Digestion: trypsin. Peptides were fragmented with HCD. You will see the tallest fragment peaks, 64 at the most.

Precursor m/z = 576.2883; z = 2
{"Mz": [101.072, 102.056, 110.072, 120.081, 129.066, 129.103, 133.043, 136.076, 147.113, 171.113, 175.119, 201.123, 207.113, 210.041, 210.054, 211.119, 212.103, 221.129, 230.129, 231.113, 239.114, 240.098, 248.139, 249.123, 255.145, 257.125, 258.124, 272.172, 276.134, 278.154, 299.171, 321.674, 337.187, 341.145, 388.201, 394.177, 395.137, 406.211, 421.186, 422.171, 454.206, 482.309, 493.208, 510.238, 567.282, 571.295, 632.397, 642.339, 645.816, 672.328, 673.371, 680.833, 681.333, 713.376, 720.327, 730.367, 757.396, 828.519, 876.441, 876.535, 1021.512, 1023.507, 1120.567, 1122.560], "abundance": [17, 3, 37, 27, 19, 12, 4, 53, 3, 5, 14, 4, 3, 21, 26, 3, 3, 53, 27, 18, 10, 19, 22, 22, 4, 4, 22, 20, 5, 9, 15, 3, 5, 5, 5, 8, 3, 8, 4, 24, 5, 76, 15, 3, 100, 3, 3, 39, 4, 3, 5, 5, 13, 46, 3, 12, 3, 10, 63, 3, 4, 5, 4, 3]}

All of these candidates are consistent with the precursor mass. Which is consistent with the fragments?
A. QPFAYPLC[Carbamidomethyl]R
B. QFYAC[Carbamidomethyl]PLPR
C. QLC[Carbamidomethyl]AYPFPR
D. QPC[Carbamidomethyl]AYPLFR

Option B.

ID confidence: 0.99
What each peak is: 101.072 a1, 120.081 F immonium, 133.043 C(cam) immonium, 136.076 Y immonium, 175.119 y1, 248.139 a2, 255.145 y2-NH3, 258.124 b2-H2O, 272.172 y2, 276.134 b2, 321.674 y5++, 395.137 internal-YAC[Carbamidomethyl], 421.186 b3-H2O, 422.171 b3-NH3, 482.309 y4, 493.208 b4-NH3, 510.238 b4, 567.282 precursor-H2O++, 642.339 y5, 713.376 y6, 876.441 y7, 1023.507 y8